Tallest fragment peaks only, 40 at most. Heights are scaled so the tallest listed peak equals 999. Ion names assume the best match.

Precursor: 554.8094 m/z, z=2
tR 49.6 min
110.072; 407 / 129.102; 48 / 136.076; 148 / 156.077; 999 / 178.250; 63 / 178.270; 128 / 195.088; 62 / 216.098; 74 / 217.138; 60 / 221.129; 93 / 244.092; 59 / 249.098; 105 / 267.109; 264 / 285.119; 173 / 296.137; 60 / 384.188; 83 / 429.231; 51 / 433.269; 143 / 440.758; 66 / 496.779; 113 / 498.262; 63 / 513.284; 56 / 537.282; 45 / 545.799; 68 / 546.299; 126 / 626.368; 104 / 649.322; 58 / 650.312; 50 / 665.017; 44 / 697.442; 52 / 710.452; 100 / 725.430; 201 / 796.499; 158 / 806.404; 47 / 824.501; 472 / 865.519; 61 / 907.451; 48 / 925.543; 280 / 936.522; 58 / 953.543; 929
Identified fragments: 156.08 y1 +H, 285.12 y2 +E, 384.19 y3 +V, 865.52 y7, 433.27 y7^2, 244.09 b2 +NE, 513.28 b4 +LR, 626.37 b5 +I, 725.43 b6 +V, 824.50 b7 +V, 953.54 b8 +E, 267.11 y2-18, 936.52 b8-17, 216.10 a2, 925.54 a8, 545.80 precursor-18^2, 546.30 precursor-17^2, 110.07 imm H
ID: NELRIVVEH
Probability: 0.99
Mods: none
Monoisotopic mass: 1107.6037 Da
Precursor mass error: +0.5 ppm
Matched intensity: 73%
Bonds covered: 6 of 8
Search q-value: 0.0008
Organism: Homo sapiens
Observed mass: 1107.604 Da
Residues whose order the peaks leave open: N1-E2, L3-R4

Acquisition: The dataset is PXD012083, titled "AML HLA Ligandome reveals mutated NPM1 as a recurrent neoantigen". The sample was taken from Homo sapiens. No protease was used to prepare these peptides. Peptides were fragmented with HCD.